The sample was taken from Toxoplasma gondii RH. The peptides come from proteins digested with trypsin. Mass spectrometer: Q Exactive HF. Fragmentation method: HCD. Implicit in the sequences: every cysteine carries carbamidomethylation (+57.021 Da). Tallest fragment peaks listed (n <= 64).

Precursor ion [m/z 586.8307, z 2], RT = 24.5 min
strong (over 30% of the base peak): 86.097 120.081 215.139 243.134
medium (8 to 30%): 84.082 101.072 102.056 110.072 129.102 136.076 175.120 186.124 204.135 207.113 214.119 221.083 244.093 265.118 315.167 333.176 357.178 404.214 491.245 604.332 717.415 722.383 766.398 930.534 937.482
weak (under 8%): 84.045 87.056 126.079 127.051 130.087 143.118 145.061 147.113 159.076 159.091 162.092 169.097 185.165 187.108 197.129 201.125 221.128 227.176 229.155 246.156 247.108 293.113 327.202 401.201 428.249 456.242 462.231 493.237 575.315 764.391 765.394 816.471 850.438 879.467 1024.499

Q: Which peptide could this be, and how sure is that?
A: {"LENVLLSAEGK": 0.99}

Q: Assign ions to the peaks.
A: y1+ at 147.11; y2+ at 204.14; y3+ at 333.18; y4+ at 404.21; y5+ at 491.25; y6+ at 604.33; y7+ at 717.42; y9+ at 930.53; b2+ at 243.13; b3+ at 357.18; b4+ at 456.24; y1-H2O+ at 129.10; y1-NH3+ at 130.09; y2-H2O+ at 186.12; y2-NH3+ at 187.11; y3-H2O+ at 315.17; a2+ at 215.14; a4+ at 428.25; internal-SA at 159.08; internal-LS at 201.13; internal-NV at 214.12; internal-LL at 227.18; internal-EN at 244.09; internal-NVL at 327.20; internal-LSAE at 401.20; Imm-E-H2O at 84.05; Imm-K-NH3 at 84.08; Imm-L/I at 86.10; Imm-N at 87.06; Imm-E at 102.06

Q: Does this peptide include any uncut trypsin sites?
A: No missed cleavages.